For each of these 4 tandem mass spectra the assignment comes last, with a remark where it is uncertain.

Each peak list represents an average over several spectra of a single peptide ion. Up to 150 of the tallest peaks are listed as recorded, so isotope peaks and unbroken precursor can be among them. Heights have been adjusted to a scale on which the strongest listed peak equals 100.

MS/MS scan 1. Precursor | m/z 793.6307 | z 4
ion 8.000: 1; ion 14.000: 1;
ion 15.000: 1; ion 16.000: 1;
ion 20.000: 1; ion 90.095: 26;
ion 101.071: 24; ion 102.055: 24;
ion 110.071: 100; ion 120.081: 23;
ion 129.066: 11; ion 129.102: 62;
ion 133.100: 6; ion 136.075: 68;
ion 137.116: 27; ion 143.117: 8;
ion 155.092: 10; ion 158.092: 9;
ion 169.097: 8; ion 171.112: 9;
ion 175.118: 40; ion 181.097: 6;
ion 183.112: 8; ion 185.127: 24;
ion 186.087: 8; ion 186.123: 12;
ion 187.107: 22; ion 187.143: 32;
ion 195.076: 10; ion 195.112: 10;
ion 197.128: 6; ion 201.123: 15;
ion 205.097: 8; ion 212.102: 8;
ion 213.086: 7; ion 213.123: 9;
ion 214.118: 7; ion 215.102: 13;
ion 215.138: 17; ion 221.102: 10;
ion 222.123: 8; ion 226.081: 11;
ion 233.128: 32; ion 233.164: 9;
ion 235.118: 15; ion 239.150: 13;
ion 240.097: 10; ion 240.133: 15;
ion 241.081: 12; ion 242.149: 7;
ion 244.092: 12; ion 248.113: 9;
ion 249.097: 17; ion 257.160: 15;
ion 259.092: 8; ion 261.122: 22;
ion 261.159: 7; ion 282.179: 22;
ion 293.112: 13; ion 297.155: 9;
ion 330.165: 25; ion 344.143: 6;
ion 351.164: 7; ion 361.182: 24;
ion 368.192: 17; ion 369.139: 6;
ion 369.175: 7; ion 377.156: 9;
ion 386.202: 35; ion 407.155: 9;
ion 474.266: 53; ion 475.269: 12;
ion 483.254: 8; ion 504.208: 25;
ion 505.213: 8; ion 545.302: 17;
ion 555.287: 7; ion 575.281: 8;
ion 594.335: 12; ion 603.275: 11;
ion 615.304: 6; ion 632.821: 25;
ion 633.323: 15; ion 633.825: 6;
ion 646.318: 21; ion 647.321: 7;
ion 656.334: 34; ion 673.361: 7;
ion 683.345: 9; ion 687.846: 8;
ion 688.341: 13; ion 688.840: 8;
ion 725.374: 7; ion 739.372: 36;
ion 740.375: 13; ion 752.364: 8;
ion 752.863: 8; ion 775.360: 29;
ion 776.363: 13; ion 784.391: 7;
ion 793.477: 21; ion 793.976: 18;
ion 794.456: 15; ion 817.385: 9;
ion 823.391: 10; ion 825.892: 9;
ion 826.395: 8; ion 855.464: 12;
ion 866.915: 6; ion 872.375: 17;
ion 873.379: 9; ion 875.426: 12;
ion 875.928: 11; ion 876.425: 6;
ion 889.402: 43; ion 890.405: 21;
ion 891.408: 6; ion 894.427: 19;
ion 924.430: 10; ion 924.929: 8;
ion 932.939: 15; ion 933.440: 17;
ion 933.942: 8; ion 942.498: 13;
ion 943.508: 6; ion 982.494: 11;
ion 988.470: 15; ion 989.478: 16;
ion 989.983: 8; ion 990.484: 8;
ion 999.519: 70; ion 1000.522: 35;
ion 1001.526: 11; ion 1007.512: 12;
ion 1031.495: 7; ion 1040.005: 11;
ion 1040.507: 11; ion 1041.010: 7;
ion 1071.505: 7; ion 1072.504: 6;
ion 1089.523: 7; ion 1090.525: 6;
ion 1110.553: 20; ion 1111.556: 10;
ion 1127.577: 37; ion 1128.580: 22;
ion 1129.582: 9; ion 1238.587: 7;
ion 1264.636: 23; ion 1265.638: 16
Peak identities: 175.118 = y1, 361.182 = y3, 181.097 = y3^2, 474.266 = y4, 545.302 = y5, 673.361 = y6, 257.160 = b2, 386.202 = b3, 483.254 = b4, 646.318 = b5, 775.360 = b6, 889.402 = b7, 988.470 = b8, 1089.523 = b9, 158.092 = y1-NH3, 656.334 = y6-NH3, 239.150 = b2-H2O, 240.133 = b2-NH3, 120.081 = b2-H2O^2, 368.192 = b3-H2O, 369.175 = b3-NH3, 233.128 = b4-H2O^2, 872.375 = b7-NH3, 1071.505 = b9-H2O, 242.149 = internal ALG, 330.165 = internal TLD, 344.143 = internal DVE, 407.155 = internal YEN, 504.208 = internal PYEN, 603.275 = internal PYENV, 101.071 = Imm-Q, 102.055 = Imm-E, 110.071 = Imm-H, 136.075 = Imm-Y, 475.269 = y4 iso1, 505.213 = internal PYEN iso1, 647.321 = b5 iso1, 776.363 = b6 iso1, 873.379 = b7-NH3 iso1, 890.405 = b7 iso1, 891.408 = b7 iso2, 989.478 = b8 iso1, 990.484 = b8 iso2, 1072.504 = b9-H2O iso1, 1090.525 = b9 iso1
Call: KQEPYENVTLDVEEQHQGSVM[+57.0215]QALGER
P(correct): 0.75
Runners-up: KQEPYENVTLDVEEQH[+57.0215]QGSVMQALGER (0.15)
The site of the modification is ambiguous.

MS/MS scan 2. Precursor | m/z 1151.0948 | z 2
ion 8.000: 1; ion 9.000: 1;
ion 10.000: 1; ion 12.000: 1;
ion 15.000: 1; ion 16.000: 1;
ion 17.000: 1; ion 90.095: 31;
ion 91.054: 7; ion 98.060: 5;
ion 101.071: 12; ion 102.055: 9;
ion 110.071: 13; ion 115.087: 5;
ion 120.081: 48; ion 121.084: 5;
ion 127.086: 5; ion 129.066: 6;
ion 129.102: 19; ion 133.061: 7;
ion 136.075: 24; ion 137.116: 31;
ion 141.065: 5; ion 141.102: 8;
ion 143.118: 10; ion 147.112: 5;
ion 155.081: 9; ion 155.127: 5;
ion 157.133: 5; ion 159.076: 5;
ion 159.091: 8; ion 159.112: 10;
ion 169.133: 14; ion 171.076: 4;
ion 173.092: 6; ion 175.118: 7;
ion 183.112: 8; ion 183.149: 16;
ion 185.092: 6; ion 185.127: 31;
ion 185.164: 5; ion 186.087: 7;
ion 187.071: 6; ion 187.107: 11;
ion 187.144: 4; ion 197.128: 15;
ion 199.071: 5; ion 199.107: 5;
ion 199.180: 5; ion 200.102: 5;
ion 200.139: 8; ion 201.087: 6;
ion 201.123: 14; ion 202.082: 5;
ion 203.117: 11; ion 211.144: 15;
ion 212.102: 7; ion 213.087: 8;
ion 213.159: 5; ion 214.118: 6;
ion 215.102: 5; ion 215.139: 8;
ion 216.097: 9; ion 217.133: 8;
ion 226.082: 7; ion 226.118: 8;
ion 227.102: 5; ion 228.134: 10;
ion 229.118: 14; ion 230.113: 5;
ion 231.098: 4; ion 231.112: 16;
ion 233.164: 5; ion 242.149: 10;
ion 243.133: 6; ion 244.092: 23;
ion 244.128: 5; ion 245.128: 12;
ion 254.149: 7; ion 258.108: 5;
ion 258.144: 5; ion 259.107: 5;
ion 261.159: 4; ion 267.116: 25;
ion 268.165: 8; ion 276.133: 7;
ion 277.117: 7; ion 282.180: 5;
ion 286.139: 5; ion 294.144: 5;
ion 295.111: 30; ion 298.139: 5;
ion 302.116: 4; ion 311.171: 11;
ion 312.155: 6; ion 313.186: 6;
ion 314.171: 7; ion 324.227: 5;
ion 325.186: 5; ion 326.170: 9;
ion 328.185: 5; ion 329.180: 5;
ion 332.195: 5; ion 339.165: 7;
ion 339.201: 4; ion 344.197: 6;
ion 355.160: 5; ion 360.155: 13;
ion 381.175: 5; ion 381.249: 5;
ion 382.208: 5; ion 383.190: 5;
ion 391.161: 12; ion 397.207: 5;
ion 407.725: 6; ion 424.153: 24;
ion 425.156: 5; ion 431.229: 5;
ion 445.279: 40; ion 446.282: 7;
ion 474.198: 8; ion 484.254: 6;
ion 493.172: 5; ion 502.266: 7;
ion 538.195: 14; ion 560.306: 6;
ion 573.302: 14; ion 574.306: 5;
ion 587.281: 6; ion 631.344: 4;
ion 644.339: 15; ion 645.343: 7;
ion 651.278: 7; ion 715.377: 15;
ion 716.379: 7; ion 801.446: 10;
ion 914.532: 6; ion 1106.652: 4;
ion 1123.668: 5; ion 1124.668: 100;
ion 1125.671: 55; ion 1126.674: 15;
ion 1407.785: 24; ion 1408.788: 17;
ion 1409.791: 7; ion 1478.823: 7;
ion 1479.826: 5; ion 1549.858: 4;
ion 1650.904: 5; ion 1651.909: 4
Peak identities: 185.127 = y1, 332.195 = y2, 445.279 = y3, 560.306 = y4, 631.344 = y5, 801.446 = y7, 914.532 = y8, 1124.668 = y10, 1407.785 = y13, 1478.823 = y14, 1549.858 = y15, 1650.904 = y16, 295.111 = b2, 424.153 = b3, 538.195 = b4, 651.278 = b5, 1106.652 = y10-H2O, 231.112 = b2-CH4SO, 360.155 = b3-CH4SO, 474.198 = b4-CH4SO, 587.281 = b5-CH4SO, 267.116 = a2, 226.118 = internal TAA-H2O, 242.149 = internal GLA, 244.128 = internal TAA, 311.171 = internal AAPA, 324.227 = internal PIL, 326.170 = internal DPI, 329.180 = internal NIT, 355.160 = internal APAD, 381.175 = internal PADP, 381.249 = internal PILG, 391.161 = internal FEN, 397.207 = internal ADPI, 102.055 = Imm-E, 120.081 = Imm-F, 121.084 = Imm-F iso1, 425.156 = b3 iso1, 446.282 = y3 iso1, 1125.671 = y10 iso1, 1126.674 = y10 iso2, 1408.788 = y13 iso1, 1409.791 = y13 iso2, 1479.826 = y14 iso1, 1651.909 = y16 iso1
Call: M[+15.9949]FENITAAPADPILGLADLFR[+10.0083]
P(correct): 0.99

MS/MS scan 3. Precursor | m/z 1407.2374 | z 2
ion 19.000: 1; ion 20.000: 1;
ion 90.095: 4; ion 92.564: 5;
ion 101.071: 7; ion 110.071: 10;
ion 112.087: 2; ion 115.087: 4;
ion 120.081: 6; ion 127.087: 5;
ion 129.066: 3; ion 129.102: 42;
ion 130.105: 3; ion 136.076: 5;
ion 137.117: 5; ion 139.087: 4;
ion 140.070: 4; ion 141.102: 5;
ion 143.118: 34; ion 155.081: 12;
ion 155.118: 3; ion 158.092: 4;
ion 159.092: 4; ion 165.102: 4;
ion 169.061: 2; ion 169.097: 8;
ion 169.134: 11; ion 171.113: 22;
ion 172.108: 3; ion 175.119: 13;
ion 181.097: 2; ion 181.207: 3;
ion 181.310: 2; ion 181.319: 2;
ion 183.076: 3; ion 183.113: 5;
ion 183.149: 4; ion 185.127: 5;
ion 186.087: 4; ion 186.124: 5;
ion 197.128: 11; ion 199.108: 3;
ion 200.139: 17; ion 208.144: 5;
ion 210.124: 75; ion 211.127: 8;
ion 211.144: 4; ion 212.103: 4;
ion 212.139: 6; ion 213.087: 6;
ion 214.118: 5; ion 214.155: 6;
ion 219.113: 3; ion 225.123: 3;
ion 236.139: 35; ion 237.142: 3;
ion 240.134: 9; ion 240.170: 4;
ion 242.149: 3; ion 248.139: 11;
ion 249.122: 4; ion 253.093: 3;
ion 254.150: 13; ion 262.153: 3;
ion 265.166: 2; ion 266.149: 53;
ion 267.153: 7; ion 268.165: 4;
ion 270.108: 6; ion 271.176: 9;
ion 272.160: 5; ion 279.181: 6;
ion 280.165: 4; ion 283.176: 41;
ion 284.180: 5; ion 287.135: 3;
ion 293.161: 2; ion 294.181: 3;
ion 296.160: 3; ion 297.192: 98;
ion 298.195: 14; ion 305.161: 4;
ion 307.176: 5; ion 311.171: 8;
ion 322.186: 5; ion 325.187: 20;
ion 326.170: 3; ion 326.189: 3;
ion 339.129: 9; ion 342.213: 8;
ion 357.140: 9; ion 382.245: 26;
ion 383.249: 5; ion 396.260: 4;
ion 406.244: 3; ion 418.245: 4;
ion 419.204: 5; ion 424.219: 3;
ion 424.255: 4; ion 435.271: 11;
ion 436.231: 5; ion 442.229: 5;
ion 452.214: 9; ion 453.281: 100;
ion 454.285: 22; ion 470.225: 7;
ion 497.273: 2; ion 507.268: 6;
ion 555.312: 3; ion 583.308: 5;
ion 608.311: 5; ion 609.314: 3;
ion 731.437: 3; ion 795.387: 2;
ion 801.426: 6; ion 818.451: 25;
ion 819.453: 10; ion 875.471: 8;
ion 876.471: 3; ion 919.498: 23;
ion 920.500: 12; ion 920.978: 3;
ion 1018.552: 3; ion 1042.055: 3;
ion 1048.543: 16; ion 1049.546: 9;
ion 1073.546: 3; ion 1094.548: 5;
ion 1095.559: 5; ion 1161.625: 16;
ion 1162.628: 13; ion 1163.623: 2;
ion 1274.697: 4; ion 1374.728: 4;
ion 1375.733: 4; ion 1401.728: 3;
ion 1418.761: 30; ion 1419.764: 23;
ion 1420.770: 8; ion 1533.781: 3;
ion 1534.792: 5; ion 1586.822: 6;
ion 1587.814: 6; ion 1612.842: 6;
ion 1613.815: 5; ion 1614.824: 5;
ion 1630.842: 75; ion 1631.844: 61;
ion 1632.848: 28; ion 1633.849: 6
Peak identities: 175.119 = y1, 322.186 = y2, 436.231 = y3, 507.268 = y4, 608.311 = y5, 818.451 = y7, 919.498 = y8, 1048.543 = y9, 1161.625 = y10, 1274.697 = y11, 1418.761 = y13, 1533.781 = y14, 1630.842 = y15, 242.149 = b2, 158.092 = y1-NH3, 305.161 = y2-NH3, 419.204 = y3-NH3, 801.426 = y7-NH3, 1401.728 = y13-NH3, 1612.842 = y15-H2O, 1613.815 = y15-NH3, 225.123 = b2-NH3, 296.160 = b3-NH3, 920.500 = b9-CH4SO, 101.071 = a1, 214.155 = a2, 270.108 = internal PDG, 287.135 = internal TAN, 297.192 = internal AKP, 357.140 = internal PDGS, 470.225 = internal PDGSI, 497.273 = internal PITAN, 583.308 = internal PDGSII, 112.087 = Imm-R-NH3, 120.081 = Imm-F, 298.195 = internal AKP iso1, 609.314 = y5 iso1, 819.453 = y7 iso1, 1049.546 = y9 iso1, 1162.628 = y10 iso1, 1163.623 = y10 iso2, 1419.764 = y13 iso1, 1420.770 = y13 iso2, 1534.792 = y14 iso1, 1614.824 = y15-NH3 iso1, 1631.844 = y15 iso1, 1632.848 = y15 iso2, 1633.849 = y15 iso3
Call: QLAGMR[+10.0083]GLM[+15.9949]AKPDGSIIETPITANFR
P(correct): 0.75
Runners-up: QLAGM[+15.9949]R[+10.0083]GLMAKPDGSIIETPITANFR (0.25)
The site of the modification is ambiguous.

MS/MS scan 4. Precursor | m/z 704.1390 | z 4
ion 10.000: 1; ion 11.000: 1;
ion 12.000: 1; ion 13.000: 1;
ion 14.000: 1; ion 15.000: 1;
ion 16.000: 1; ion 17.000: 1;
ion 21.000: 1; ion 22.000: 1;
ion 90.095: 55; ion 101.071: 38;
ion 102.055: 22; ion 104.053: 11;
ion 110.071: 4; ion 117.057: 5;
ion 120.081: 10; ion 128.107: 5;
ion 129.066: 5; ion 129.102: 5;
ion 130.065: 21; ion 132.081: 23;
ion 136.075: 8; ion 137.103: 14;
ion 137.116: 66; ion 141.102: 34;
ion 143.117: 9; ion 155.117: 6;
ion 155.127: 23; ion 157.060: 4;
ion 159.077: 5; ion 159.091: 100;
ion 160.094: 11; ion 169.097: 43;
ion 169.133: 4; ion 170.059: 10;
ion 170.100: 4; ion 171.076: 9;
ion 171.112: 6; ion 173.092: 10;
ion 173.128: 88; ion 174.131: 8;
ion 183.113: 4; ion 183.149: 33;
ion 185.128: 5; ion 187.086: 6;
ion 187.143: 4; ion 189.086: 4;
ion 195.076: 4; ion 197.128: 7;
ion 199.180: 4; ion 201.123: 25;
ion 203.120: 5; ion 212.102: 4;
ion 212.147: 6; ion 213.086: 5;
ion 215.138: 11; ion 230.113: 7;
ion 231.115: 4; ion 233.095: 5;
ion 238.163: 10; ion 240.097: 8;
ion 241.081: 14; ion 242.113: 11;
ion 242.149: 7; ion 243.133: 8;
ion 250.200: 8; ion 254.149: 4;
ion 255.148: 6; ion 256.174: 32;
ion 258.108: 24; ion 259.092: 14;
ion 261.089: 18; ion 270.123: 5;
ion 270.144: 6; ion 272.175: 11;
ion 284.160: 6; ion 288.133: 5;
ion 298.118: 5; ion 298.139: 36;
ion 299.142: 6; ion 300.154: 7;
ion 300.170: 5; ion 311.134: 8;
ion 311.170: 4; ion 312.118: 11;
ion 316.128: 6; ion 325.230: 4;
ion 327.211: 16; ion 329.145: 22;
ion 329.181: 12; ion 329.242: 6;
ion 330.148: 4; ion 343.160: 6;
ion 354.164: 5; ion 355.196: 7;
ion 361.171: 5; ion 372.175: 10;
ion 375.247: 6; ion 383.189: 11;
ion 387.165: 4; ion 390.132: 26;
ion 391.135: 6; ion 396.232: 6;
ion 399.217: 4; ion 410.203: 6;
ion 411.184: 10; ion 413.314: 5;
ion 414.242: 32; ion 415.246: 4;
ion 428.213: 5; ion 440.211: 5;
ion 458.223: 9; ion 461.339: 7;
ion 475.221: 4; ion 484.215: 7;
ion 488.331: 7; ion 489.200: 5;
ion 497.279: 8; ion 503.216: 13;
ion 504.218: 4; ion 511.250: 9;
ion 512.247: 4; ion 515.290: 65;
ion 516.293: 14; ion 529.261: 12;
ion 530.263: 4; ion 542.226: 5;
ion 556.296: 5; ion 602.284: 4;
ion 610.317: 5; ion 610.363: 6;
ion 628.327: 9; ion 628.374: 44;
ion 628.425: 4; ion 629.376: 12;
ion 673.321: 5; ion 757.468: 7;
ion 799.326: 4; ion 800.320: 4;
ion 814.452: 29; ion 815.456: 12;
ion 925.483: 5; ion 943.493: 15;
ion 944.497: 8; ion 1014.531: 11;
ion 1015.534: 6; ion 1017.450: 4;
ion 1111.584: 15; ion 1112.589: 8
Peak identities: 155.127 = y1, 256.174 = y2, 327.211 = y3, 414.242 = y4, 515.290 = y5, 628.374 = y6, 814.452 = y7, 943.493 = y8, 1014.531 = y9, 1111.584 = y10, 556.296 = y10^2, 201.123 = b2, 329.181 = b3, 458.223 = b4, 529.261 = b5, 628.327 = b6, 1017.450 = b9, 137.116 = y1-H2O, 238.163 = y2-H2O, 396.232 = y4-H2O, 497.279 = y5-H2O, 610.363 = y6-H2O, 399.217 = y7-NH3^2, 925.483 = y8-H2O, 183.113 = b2-H2O, 311.170 = b3-H2O, 440.211 = b4-H2O, 511.250 = b5-H2O, 610.317 = b6-H2O, 173.128 = a2, 141.102 = internal PA-CO, 143.117 = internal AV-CO, 159.077 = internal SA, 169.097 = internal PA, 171.076 = internal TS-H2O, 171.112 = internal AV, 173.092 = internal AT, 187.143 = internal LT-CO, 189.086 = internal TS, 197.128 = internal LT-H2O, 203.120 = internal VM-CO, 215.138 = internal LT, 230.113 = internal QE-CO, 231.115 = internal VM, 233.095 = internal ME-CO, 240.097 = internal QE-H2O, 241.081 = internal EE-H2O, 242.149 = internal LQ, 243.133 = internal EI, 250.200 = internal IK[+8.0142], 258.108 = internal QE, 259.092 = internal EE, 261.089 = internal ME, 272.175 = internal WL-CO, 288.133 = internal EW-CO, 298.118 = internal EW-H2O, 298.139 = internal PAE, 300.154 = internal EAV, 300.170 = internal WL, 311.134 = internal QEA-H2O, 316.128 = internal EW, 329.145 = internal QEA, 354.164 = internal EEI-H2O, 361.171 = internal TSAT, 372.175 = internal EEI, 387.165 = internal AEW, 390.132 = internal MEE, 428.213 = internal QEAV, 484.215 = internal PAEW, 489.200 = internal VMEE, 503.216 = internal MEEI, 530.263 = internal EWLT, 101.071 = Imm-Q, 102.055 = Imm-E, 104.053 = Imm-M, 159.091 = Imm-W, 160.094 = Imm-W iso1, 170.100 = internal PA iso1, 174.131 = a2 iso1, 299.142 = internal PAE iso1, 330.148 = internal QEA iso1, 391.135 = internal MEE iso1, 415.246 = y4 iso1, 504.218 = internal MEEI iso1, 512.247 = b5-H2O iso1, 516.293 = y5 iso1, 629.376 = y6 iso1, 815.456 = y7 iso1, 944.497 = y8 iso1, 1015.534 = y9 iso1, 1112.589 = y10 iso1
Call: SLQEAVMEEIIK[+8.0142]PILPAEWLTSATK[+8.0142]
P(correct): 0.99

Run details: The sample material stems from Escherichia coli. Fragment ions were generated by HCD.